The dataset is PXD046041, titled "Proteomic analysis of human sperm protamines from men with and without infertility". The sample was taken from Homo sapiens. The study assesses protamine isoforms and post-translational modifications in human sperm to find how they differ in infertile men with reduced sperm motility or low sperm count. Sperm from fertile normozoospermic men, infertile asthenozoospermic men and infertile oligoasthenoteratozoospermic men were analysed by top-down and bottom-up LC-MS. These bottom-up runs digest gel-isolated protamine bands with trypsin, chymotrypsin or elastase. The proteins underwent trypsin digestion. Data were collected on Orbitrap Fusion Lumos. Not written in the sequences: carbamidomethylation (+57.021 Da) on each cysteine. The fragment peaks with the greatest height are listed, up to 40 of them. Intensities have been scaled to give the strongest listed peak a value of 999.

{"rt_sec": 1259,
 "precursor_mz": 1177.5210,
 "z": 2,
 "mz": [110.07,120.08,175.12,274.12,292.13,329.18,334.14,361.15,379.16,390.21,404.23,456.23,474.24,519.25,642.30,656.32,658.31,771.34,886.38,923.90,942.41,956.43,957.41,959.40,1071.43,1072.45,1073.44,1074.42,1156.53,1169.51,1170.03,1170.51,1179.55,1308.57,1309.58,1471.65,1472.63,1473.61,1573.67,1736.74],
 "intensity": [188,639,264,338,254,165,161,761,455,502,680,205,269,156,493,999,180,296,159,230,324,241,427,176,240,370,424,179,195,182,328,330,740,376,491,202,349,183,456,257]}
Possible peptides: unidentified
Neutral mass: 2353.027 Da